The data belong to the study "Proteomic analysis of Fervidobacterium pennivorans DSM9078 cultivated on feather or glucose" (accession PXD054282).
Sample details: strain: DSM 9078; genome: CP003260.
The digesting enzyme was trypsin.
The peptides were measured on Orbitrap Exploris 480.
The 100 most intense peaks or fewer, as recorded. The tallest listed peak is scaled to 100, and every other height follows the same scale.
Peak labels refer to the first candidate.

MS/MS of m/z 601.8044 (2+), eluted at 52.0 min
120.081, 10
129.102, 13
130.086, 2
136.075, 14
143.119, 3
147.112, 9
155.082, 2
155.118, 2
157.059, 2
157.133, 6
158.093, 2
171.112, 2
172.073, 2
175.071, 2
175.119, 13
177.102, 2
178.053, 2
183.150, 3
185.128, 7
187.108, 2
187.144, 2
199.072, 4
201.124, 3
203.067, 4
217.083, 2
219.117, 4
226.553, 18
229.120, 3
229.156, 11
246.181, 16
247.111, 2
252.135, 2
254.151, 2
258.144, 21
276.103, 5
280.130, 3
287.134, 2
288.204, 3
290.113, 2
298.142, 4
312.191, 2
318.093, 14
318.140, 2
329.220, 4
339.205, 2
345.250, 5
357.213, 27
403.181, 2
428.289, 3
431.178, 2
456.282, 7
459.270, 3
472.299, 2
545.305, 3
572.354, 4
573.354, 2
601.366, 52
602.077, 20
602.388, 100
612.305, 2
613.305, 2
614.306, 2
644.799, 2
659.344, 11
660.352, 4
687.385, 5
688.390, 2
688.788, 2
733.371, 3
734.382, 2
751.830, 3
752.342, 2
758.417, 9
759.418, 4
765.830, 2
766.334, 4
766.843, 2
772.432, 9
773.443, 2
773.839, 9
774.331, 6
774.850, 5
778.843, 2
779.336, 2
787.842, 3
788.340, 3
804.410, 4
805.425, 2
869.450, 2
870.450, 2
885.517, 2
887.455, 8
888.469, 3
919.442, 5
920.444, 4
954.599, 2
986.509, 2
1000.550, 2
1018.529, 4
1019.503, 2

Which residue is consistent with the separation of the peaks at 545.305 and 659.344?
A difference of 114.039 is observed; it matches asparagine (N), residue mass 114.043.

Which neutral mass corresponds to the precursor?
1201.594 Da, from (m/z − 1.00728) × 2.

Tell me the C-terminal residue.
Arginine, symbol R.

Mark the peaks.
y1-NH3 at 158.093, a2 at 175.071, y1 at 175.119, b2 at 203.067, y2 at 288.204, b3 at 318.093, a4 at 403.181, b4 at 431.178, y4 at 545.305, y5 at 659.344, y5 iso1 at 660.352, y6 at 772.432, y7 at 885.517, y8 at 1000.550

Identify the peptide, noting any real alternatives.
1. SDDLINQELR (0.99)

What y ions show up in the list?
y1, y2, y4, y5, y6, y7 and y8.